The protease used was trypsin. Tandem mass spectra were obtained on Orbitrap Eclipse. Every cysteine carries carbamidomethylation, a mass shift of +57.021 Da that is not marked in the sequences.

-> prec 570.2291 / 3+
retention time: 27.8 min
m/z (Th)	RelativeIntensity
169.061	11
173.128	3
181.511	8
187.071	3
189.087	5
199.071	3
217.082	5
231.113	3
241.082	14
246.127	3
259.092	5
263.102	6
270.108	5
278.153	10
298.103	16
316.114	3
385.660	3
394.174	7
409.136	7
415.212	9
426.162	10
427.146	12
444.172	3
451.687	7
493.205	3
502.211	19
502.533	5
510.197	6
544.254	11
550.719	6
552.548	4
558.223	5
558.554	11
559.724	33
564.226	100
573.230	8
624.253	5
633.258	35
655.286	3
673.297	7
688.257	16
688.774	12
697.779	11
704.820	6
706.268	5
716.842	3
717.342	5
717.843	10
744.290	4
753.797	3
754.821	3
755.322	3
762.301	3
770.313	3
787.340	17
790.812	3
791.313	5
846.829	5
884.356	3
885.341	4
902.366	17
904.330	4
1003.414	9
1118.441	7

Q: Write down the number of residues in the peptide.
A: Residue count: 14.

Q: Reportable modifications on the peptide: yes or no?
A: No reportable modification.

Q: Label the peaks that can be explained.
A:
| m/z | ion |
|---|---|
| 278.153 | y2 |
| 415.212 | y3 |
| 544.254 | y4 |
| 673.297 | y5 |
| 787.340 | y6 |
| 394.174 | y6++ |
| 902.366 | y7 |
| 451.687 | y7++ |
| 1003.414 | y8 |
| 502.211 | y8++ |
| 1118.441 | y9 |
| 559.724 | y9++ |
| 633.258 | y10++ |
| 697.779 | y11++ |
| 762.301 | y12++ |
| 790.812 | y13++ |
| 444.172 | b4 |
| 706.268 | b6 |
| 655.286 | y5-H2O |
| 770.313 | y6-NH3 |
| 385.660 | y6-NH3++ |
| 884.356 | y7-H2O |
| 885.341 | y7-NH3 |
| 493.205 | y8-H2O++ |
| 550.719 | y9-H2O++ |
| 624.253 | y10-H2O++ |
| 688.774 | y11-H2O++ |
| 169.061 | b2-NH3 |
| 298.103 | b3-NH3 |
| 426.162 | b4-H2O |
| 427.146 | b4-NH3 |
| 573.230 | b5-H2O |
| 688.257 | b6-H2O |
| 904.330 | b8-H2O |
| 564.226 | p-H2O+++ |
| 187.071 | int GE |
| 189.087 | int DT-CO |
| 199.071 | int DT-H2O |
| 217.082 | int DT |
| 241.082 | int EE-H2O |
| 259.092 | int EE |
| 263.102 | int FD |
| 316.114 | int GEE |
| 510.197 | int NEEH |
| 791.313 | y13++ isotope |

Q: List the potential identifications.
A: QGEEFDTDNEEHMK, near certain, 99%

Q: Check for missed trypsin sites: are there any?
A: No site was missed.

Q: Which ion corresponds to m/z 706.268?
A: The peak at m/z 706.268 is the ion b6, which here means the first 6 residues (QGEEFD), charge 1+.